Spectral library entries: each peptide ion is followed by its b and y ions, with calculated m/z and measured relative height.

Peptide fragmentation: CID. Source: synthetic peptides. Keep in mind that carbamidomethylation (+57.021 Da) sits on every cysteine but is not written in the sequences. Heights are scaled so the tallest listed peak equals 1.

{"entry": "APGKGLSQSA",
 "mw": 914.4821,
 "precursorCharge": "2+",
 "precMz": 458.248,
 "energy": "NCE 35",
 "data": [[169.0972,0.04,"b2"],[177.0870,0.11,"y2"],[305.1456,0.02,"y3"],[354.2136,0.04,"b4"],[370.2085,0.06,"b8++"],[374.2034,0.08,"y8++"],[392.1776,0.13,"y4"],[411.2350,0.02,"b5"],[413.7245,0.32,"b9++"],[422.7298,1.00,"y9++"],[505.2617,0.01,"y5"],[524.3191,0.25,"b6"],[562.2831,0.05,"y6"],[611.3511,0.08,"b7"],[690.3781,0.01,"y7"],[739.4097,0.26,"b8"],[747.3995,0.23,"y8"],[826.4418,0.01,"b9"],[844.4523,0.03,"y9"]]}

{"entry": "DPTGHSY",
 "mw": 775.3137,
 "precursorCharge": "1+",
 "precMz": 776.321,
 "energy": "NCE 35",
 "data": [[406.1721,0.06,"y3"],[463.1936,0.06,"y4"],[508.2150,0.20,"b5"],[564.2413,0.07,"y5"],[595.2471,0.20,"b6"],[661.2940,1.00,"y6"]]}

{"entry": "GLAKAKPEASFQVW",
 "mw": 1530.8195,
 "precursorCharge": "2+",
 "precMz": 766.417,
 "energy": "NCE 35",
 "data": [[304.1656,0.03,"y2"],[370.2449,0.04,"b4"],[432.2242,0.05,"y3"],[433.7584,0.01,"b9++"],[441.2820,0.11,"b5"],[546.2797,0.09,"y9++"],[550.8086,0.04,"b11++"],[569.3770,0.15,"b6"],[579.2925,0.08,"y4"],[581.7982,0.01,"y10++"],[614.8379,0.19,"b12++"],[645.8457,0.07,"y11++"],[664.3721,1.00,"b13++"],[666.3246,0.03,"y5"],[681.3643,0.06,"y12++"],[737.3617,0.04,"y6"],[737.9062,0.04,"y13++"],[795.4723,0.05,"b8"],[866.4043,0.09,"y7"],[953.5414,0.07,"b10"],[963.4570,0.17,"y8"],[1091.5520,0.04,"y9"],[1100.6099,0.07,"b11"],[1162.5891,0.06,"y10"],[1228.6685,0.07,"b12"],[1327.7368,0.02,"b13"]]}

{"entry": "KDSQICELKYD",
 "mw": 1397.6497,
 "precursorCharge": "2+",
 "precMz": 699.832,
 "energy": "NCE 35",
 "data": [[244.1292,0.05,"b2"],[297.1081,0.16,"y2"],[331.1612,0.02,"b3"],[425.2031,0.18,"y3"],[459.2198,0.02,"b4"],[534.7551,0.02,"y8++"],[538.2871,0.13,"y4"],[551.7817,0.04,"b9++"],[572.3038,0.13,"b5"],[633.3134,1.00,"b10++"],[667.3297,0.06,"y5"],[732.3345,0.07,"b6"],[827.3604,0.20,"y6"],[861.3771,0.25,"b7"],[940.4445,0.08,"y7"],[974.4612,0.82,"b8"],[1068.5031,0.01,"y8"],[1102.5562,0.49,"b9"],[1155.5350,0.15,"y9"],[1270.5620,0.14,"y10"]]}

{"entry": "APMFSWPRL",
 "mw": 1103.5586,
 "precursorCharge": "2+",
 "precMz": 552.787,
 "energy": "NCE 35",
 "data": [[169.0972,0.04,"b2"],[288.2030,0.02,"y2"],[300.1376,0.09,"b3"],[385.2558,0.44,"y3"],[403.2214,0.02,"y6++"],[447.2061,0.17,"b4"],[468.7416,0.12,"y7++"],[487.2393,0.19,"b8++"],[517.2680,1.00,"y8++"],[534.2381,0.22,"b5"],[571.3351,0.33,"y4"],[658.3671,0.77,"y5"],[720.3174,0.09,"b6"],[805.4355,0.56,"y6"],[936.4760,0.32,"y7"],[973.4713,0.02,"b8"]]}

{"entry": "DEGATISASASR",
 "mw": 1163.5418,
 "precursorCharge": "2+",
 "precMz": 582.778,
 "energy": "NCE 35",
 "data": [[175.1190,0.06,"y1"],[245.0768,0.19,"b2"],[262.1510,0.12,"y2"],[289.6483,0.01,"y6++"],[302.0983,0.31,"b3"],[333.1881,0.14,"y3"],[346.1903,0.01,"y7++"],[373.1354,0.39,"b4"],[396.7141,0.03,"y8++"],[420.2201,0.38,"y4"],[460.7434,0.04,"y10++"],[474.1831,0.28,"b5"],[491.2572,0.35,"y5"],[525.2647,0.07,"y11++"],[578.2892,0.35,"y6"],[674.2991,0.16,"b7"],[691.3734,0.64,"y7"],[745.3363,0.14,"b8"],[792.4210,1.00,"y8"],[832.3683,0.07,"b9"],[863.4581,0.11,"y9"],[903.4054,0.03,"b10"],[920.4796,0.39,"y10"],[990.4374,0.09,"b11"]]}

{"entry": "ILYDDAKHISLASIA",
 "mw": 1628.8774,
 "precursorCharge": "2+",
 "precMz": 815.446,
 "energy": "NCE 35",
 "data": [[290.1711,0.01,"y3"],[361.2082,0.02,"y4"],[390.2387,0.03,"b3"],[470.2847,0.02,"y9++"],[474.2922,0.02,"y5"],[505.2657,0.06,"b4"],[535.2875,0.02,"b9++"],[561.3243,0.11,"y6"],[563.3168,0.02,"y11++"],[578.8035,0.07,"b10++"],[620.2926,0.11,"b5"],[635.3455,0.16,"b11++"],[670.8641,0.62,"b12++"],[674.4083,0.06,"y7"],[691.3297,0.13,"b6"],[702.3619,0.27,"y13++"],[714.3801,0.80,"b13++"],[758.9039,0.13,"y14++"],[770.9221,1.00,"b14++"],[939.5622,0.09,"y9"],[956.4836,0.04,"b8"],[1010.5993,0.06,"y10"],[1069.5676,0.37,"b9"],[1125.6262,0.06,"y11"],[1156.5997,0.12,"b10"],[1240.6532,0.05,"y12"],[1269.6837,0.16,"b11"],[1340.7208,0.13,"b12"],[1403.7166,0.07,"y13"],[1427.7529,0.02,"b13"]]}

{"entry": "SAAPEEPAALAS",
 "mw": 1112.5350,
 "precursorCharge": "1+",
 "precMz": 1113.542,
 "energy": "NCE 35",
 "data": [[529.2980,0.29,"y6"],[585.2515,0.02,"b6"],[658.3406,0.05,"y7"],[682.3043,0.01,"b7"],[753.3414,0.08,"b8"],[824.3785,0.30,"b9"],[884.4360,0.62,"y9"],[937.4625,0.82,"b10"],[955.4731,0.19,"y10"],[1008.4996,1.00,"b11"]]}

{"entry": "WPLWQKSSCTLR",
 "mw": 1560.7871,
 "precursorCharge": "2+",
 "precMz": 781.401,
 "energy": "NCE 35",
 "data": [[284.1393,0.07,"b2"],[288.2030,0.07,"y2"],[389.2507,0.03,"y3"],[397.2234,0.33,"b3"],[420.2318,0.03,"b6++"],[426.2238,0.05,"y7++"],[490.2531,0.05,"y8++"],[507.2638,0.03,"b8++"],[549.2814,0.07,"y4"],[583.3027,0.38,"b4"],[587.2791,0.02,"b9++"],[636.3134,0.28,"y5"],[637.8030,0.11,"b10++"],[639.8348,0.41,"y10++"],[688.3612,1.00,"y11++"],[694.3450,0.05,"b11++"],[711.3613,0.13,"b5"],[723.3454,0.80,"y6"],[839.4563,0.20,"b6"],[851.4404,0.46,"y7"],[926.4883,0.03,"b7"],[979.4990,0.56,"y8"],[1013.5203,0.03,"b8"],[1165.5782,0.77,"y9"],[1173.5510,0.02,"b9"],[1274.5986,0.02,"b10"],[1278.6624,0.26,"y10"],[1375.7151,0.03,"y11"],[1387.6827,0.07,"b11"]]}